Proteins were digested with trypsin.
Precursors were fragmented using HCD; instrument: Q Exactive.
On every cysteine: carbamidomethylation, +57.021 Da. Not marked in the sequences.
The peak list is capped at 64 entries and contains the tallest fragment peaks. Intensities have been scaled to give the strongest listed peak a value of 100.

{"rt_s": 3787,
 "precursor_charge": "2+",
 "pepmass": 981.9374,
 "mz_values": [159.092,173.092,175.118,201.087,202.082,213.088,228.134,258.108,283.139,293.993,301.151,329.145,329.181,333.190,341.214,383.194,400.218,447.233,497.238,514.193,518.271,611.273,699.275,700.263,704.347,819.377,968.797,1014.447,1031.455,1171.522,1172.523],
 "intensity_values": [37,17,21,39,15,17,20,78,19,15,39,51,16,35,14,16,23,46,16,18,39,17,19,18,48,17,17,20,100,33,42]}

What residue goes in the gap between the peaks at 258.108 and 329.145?
It works out to 71.037, which fits alanine (A) (residue mass 71.037).

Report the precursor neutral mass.
Subtract 1.00728 from the m/z and multiply the result by 2: 1961.860 Da.

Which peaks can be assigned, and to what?
m/z 1031.46: y8+
m/z 258.11: b3+
m/z 329.15: b4+
m/z 704.35: y5+
m/z 447.23: y3+
m/z 518.27: y4+
m/z 301.15: a4+
m/z 201.09: b2+
m/z 159.09: imm. W
m/z 333.19: y2+
m/z 400.22: int VNSV
m/z 228.13: int GAV
m/z 699.28: int PDDWAN
m/z 514.19: int PDDW
m/z 819.38: y6+
m/z 611.27: b7-H2O+
m/z 213.09: int PD
m/z 173.09: a2+
m/z 202.08: int NS

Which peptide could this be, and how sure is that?
AEGAVNSVGM[Oxidation]PDDWANWK (prob. 99%)